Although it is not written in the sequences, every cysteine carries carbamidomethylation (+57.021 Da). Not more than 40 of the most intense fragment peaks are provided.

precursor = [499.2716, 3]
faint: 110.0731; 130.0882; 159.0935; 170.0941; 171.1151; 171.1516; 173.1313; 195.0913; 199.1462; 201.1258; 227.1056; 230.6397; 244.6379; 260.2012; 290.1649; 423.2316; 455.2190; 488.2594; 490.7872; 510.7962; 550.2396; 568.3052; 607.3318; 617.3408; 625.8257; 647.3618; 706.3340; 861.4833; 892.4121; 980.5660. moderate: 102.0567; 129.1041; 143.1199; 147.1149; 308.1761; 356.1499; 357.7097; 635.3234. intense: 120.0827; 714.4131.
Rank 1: HGIPTEFPEEVLK, 99%
Chemical formula: C69H106N16O21
Mass error: +14.1 ppm
Cleavages seen: 6 of 12
Protein match: Ribonuclease R (rnr, A0A5F0MHQ2)
Location: 232-244
Fragment matches:
147.1149 y1 +K
260.2012 y2 +L
714.4131 y6
357.7097 y6++
861.4833 y7 +F
195.0913 b2 +HG
308.1761 b3 +I
635.3234 b6 +PTE
129.1041 y1-H2O
130.0882 y1-NH3
290.1649 b3-H2O
244.6379 b5-H2O++
607.3318 a6
143.1199 GI-CO internal
171.1151 GI internal
227.1056 PE internal
356.1499 PEE internal
455.2190 PEEV internal
568.3052 PEEVL internal
102.0567 Imm-E
110.0731 Imm-H
120.0827 Imm-F

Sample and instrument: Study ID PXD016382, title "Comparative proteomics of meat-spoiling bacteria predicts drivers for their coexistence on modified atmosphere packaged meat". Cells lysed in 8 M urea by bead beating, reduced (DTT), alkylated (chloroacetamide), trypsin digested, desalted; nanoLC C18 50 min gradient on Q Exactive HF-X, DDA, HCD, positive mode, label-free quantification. The sample: material: bacterial cells; medium: meat simulation medium; time: exponential growth phase. Protease for the digest: trypsin. Note that the data were acquired on Q Exactive HF-X with HCD fragmentation.